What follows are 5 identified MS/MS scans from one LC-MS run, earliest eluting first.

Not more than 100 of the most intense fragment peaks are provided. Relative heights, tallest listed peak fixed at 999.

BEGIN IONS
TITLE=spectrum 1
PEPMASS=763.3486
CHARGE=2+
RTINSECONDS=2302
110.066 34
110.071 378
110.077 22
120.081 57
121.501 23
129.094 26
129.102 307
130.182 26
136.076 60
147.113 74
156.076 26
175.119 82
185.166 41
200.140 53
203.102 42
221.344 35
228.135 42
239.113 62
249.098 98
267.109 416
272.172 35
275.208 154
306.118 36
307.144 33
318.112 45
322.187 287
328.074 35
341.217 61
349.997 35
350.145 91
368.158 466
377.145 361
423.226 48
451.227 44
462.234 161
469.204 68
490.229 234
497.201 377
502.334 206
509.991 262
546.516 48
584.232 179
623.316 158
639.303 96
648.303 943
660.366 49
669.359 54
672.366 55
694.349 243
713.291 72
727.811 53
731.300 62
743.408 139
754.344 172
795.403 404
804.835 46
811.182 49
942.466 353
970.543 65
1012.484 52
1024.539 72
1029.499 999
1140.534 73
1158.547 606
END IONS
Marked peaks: {"y1": 175.119, "y2": 322.187, "y3": 451.227, "y5": 623.316, "y6": 694.349, "y7": 795.403, "y8": 942.466, "y9": 1029.499, "y10": 1158.547, "y11 2+": 648.303, "b3": 368.158, "b4": 497.201, "b5": 584.232, "b6": 731.300, "y9-NH3": 1012.484, "y10-H2O": 1140.534, "y11-H2O 2+": 639.303, "b3-H2O": 350.145, "b6-H2O": 713.291, "a2": 203.102, "a4": 469.204, "p-H2O 2+": 754.344, "internal-EH-CO": 239.113, "internal-EH-H2O": 249.098, "internal-EH": 267.109, "H immonium": 110.071, "F immonium": 120.081}
Sequence: TEHESFTATAEFR
Confidence in the match: very high
Not ruled out: none
Stretches of unproven order: T1-E2, T9-A10

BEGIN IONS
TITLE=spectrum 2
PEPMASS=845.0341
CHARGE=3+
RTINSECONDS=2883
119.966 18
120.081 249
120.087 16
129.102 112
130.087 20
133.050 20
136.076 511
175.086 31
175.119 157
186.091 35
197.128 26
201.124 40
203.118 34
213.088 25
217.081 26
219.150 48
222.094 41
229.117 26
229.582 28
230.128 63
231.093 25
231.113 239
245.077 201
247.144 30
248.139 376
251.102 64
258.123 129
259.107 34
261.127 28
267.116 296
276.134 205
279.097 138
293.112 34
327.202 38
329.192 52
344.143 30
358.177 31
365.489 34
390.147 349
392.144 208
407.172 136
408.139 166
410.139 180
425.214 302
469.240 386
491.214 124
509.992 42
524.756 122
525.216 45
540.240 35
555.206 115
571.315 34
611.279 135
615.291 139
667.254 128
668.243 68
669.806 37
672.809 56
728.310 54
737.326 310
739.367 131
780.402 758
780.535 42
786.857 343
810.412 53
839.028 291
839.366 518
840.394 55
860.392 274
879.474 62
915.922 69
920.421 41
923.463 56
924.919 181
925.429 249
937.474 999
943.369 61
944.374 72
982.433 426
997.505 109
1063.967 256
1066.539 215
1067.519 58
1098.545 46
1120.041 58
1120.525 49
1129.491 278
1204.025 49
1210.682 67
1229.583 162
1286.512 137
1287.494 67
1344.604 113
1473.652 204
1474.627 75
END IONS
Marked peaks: {"y1": 175.119, "y3": 425.214, "y4": 540.240, "y5": 611.279, "y6": 739.367, "y8": 937.474, "y8 2+": 469.240, "y10": 1229.583, "y10 2+": 615.291, "y11": 1344.604, "y11 2+": 672.809, "y12": 1473.652, "y12 2+": 737.326, "y13 2+": 786.857, "y14 2+": 860.392, "y15 2+": 924.919, "y16 2+": 982.433, "y17 2+": 1063.967, "y18 2+": 1129.491, "b2": 276.134, "b3": 407.172, "y9-H2O 2+": 524.756, "y12-H2O 2+": 728.310, "y15-H2O 2+": 915.922, "b2-H2O": 258.123, "b2-NH3": 259.107, "b3-NH3": 390.147, "b5-H2O": 667.254, "b5-NH3": 668.243, "b7-H2O": 943.369, "b10-H2O": 1286.512, "b10-NH3": 1287.494, "a2": 248.139, "p-H2O 3+": 839.028, "p-NH3 3+": 839.366, "internal-VE-CO": 201.124, "internal-DE-CO": 217.081, "internal-FV-CO": 219.150, "internal-VE": 229.117, "internal-DE": 245.077, "internal-FV": 247.144, "internal-SY": 251.102, "internal-YD": 279.097, "internal-YE": 293.112, "internal-PTK": 327.202, "internal-VED": 344.143, "internal-DEF": 392.144, "internal-YDE": 408.139, "internal-MYD": 410.139, "internal-DEFV": 491.214, "internal-YDEF": 555.206, "F immonium": 120.081, "Y immonium": 136.076, "y15 2+ isotope": 925.429, "b7-H2O isotope": 944.374}
Sequence: QFMYDEFVEDYEPTKADSYR
Confidence in the match: very high
Not ruled out: none
Stretches of unproven order: Q1-F2, Y11-E12, P13-T14, S18-Y19

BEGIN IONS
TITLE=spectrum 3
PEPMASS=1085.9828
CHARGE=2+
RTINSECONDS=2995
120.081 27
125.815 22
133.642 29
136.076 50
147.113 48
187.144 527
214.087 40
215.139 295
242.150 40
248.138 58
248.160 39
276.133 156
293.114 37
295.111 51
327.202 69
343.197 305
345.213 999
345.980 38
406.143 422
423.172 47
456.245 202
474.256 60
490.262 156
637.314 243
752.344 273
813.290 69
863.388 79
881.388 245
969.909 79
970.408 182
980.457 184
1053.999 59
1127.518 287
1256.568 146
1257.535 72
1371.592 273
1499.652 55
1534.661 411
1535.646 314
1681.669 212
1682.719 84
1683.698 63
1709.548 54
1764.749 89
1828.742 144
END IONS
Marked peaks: {"y1": 147.113, "y2": 248.160, "y3": 345.213, "y4": 474.256, "y6": 752.344, "y7": 881.388, "y8": 980.457, "y9": 1127.518, "y10": 1256.568, "y11": 1371.592, "y14": 1828.742, "b2": 215.139, "b3": 343.197, "b4": 490.262, "y3-H2O": 327.202, "y4-H2O": 456.245, "y15-H2O 2+": 969.909, "y15-NH3 2+": 970.408, "a2": 187.144, "internal-LQ": 242.150, "internal-QF-CO": 248.138, "internal-QF": 276.133, "internal-YE": 293.114, "internal-FM[+15.9949]": 295.111, "internal-QFM[+15.9949]": 423.172, "F immonium": 120.081, "Y immonium": 136.076}
Sequence: TLQFM[+15.9949]YDEFVEDYEPTK
Confidence in the match: very high
Not ruled out: none
Stretches of unproven order: T1-L2, M5-Y6, D12-Y13

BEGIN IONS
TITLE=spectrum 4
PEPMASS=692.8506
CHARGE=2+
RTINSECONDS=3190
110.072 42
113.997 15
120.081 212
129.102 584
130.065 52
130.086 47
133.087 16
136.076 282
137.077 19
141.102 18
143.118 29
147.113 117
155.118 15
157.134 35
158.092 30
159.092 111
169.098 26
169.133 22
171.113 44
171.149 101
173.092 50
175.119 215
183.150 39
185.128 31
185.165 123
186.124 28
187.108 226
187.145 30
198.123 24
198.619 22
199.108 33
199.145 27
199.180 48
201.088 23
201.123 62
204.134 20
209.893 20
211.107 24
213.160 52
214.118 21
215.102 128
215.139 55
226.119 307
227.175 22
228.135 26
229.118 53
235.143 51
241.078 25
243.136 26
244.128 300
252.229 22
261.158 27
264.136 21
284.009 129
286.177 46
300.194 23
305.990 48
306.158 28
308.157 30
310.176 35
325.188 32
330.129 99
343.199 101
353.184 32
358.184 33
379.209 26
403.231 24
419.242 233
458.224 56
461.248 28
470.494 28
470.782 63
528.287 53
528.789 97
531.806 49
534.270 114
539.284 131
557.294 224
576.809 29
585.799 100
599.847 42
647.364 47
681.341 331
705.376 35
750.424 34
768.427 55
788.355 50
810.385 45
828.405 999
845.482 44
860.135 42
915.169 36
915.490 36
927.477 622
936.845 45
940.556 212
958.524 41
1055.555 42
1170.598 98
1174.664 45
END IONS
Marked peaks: {"y1": 175.119, "y2": 306.158, "y3": 419.242, "y4": 534.270, "y5": 681.341, "y6": 828.405, "y7": 927.477, "y8": 1055.555, "y8 2+": 528.287, "y9": 1170.598, "y9 2+": 585.799, "b2": 215.102, "b3": 330.129, "b4": 458.224, "b5": 557.294, "y1-NH3": 158.092, "y6-H2O": 810.385, "b5-H2O": 539.284, "a2": 187.108, "internal-DL-CO": 201.123, "internal-DL": 229.118, "internal-DK": 244.128, "internal-VDK": 343.199, "F immonium": 120.081}
Sequence: N[+0.9840]VDKVFFDLMR
Confidence in the match: very high
Not ruled out: none
Stretches of unproven order: N1-V2

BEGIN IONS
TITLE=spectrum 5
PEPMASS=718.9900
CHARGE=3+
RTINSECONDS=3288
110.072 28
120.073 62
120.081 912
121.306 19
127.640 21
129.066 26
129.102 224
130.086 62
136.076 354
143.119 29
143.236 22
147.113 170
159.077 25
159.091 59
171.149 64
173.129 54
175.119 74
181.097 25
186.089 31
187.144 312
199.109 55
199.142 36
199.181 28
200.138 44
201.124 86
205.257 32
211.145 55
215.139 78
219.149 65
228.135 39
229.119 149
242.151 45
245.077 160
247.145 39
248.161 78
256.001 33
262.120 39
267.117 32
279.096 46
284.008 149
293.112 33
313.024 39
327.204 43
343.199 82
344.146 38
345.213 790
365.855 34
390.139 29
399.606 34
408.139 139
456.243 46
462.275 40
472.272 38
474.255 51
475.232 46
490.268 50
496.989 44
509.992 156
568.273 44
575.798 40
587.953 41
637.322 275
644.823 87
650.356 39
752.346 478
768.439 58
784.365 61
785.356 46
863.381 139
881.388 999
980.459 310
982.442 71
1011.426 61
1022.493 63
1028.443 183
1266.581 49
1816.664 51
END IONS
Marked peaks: {"y1": 147.113, "y2": 248.161, "y3": 345.213, "y4": 474.255, "y5": 637.322, "y6": 752.346, "y7": 881.388, "y8": 980.459, "b2": 215.139, "b3": 343.199, "b4": 490.268, "b6": 784.365, "b8": 1028.443, "y1-H2O": 129.102, "y1-NH3": 130.086, "y3-H2O": 327.204, "y4-H2O": 456.243, "y4-NH3 2+": 229.119, "y7-H2O": 863.381, "b8-NH3": 1011.426, "a2": 187.144, "a4": 462.275, "internal-PT-H2O": 181.097, "internal-PT": 199.109, "internal-FV-CO": 219.149, "internal-LQ": 242.151, "internal-DE": 245.077, "internal-FV": 247.145, "internal-YD": 279.096, "internal-YE": 293.112, "internal-VED": 344.146, "internal-YDE": 408.139, "F immonium": 120.081, "Y immonium": 136.076}
Sequence: TLQFMYDEFVEDYEPTK
Confidence in the match: very high
Not ruled out: none
Stretches of unproven order: T1-L2, M5-Y6, D7-E8

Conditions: The sample originates from Homo sapiens. Peptide fragmentation: HCD.